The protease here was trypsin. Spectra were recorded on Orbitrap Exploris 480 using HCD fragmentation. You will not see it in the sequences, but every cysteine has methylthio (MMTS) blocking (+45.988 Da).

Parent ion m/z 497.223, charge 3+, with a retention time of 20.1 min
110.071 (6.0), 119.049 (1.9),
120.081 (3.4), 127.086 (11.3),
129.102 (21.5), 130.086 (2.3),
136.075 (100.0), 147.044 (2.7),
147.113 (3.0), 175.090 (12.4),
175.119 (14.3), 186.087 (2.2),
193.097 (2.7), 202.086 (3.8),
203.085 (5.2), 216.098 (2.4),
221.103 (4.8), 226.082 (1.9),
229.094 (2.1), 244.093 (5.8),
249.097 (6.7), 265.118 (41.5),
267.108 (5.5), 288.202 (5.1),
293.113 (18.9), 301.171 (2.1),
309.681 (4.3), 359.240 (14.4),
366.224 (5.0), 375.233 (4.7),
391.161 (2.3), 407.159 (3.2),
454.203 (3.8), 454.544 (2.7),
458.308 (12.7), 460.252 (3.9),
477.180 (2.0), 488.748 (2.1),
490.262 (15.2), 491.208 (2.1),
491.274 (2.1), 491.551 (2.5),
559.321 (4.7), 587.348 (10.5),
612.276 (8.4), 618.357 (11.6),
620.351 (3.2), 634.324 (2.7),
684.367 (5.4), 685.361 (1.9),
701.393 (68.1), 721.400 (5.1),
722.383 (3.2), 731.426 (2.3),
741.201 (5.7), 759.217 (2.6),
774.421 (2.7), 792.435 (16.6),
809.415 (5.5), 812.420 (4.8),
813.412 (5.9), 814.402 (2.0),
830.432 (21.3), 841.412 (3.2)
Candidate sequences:
1) EHGGNCDIKDLSR: near certain
PTMs: only the fixed ones; Elemental formula: C58H96N20O22S2; Explained intensity: 17%; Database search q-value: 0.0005
Annotation:
H immonium: 110.071
y1+: 175.119
b2-H2O+: 249.097
b2+: 267.108
y5-NH3++: 301.171
y5++: 309.681
y6++: 366.224
y3+: 375.233
b5-H2O+: 477.180
y4+: 490.262
p-NH3+++: 491.551
y11++: 612.276
y5+: 618.357
b7-H2O+: 741.201
b7+: 759.217
Apparently also in the isolation window: YENEVALR [z=2] - y2+ 288.202, b2+ 293.113, y3+ 359.240, y4+ 458.308, y5+ 587.348, y6+ 701.393, y7+ 830.432